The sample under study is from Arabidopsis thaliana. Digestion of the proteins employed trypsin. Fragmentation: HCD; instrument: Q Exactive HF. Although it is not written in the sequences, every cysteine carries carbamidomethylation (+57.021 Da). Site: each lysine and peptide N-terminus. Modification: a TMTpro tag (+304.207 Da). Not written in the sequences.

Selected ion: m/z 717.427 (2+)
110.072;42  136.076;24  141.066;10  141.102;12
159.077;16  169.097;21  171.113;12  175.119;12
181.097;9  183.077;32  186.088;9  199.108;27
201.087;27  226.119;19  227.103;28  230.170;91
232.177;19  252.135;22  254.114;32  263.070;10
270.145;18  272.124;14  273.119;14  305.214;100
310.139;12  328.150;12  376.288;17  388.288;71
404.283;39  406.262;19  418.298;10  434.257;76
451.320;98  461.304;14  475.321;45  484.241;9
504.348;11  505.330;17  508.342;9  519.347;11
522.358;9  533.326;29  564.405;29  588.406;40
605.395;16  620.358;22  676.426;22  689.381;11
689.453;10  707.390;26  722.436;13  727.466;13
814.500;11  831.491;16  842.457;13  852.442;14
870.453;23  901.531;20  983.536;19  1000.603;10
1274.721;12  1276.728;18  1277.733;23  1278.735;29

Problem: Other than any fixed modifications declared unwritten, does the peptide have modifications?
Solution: None to report.

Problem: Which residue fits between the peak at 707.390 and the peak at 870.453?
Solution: The separation is 163.063, consistent with tyrosine (Y) at residue mass 163.063.

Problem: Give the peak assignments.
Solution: [(451.32, "y1"), (564.41, "y2"), (727.47, "y3"), (814.50, "y4"), (901.53, "y5"), (1000.60, "y6"), (434.26, "b1"), (533.33, "b2"), (620.36, "b3"), (707.39, "b4"), (870.45, "b5"), (983.54, "b6"), (689.38, "b4-H2O"), (852.44, "b5-H2O"), (406.26, "a1"), (505.33, "a2"), (842.46, "a5"), (136.08, "imm(Y)"), (305.21, "tag ion")]

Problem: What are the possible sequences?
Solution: EVSSYLK (confident, 99%)

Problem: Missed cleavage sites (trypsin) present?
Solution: No missed sites.

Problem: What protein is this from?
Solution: Elongation factor 1-alpha 1 (A1, P0DH99), residues 173 to 179; number of other genes with the same peptide: 2.

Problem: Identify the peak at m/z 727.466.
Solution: That peak, m/z 727.466, is y3: the last 3 residues (YLK), charge 1+.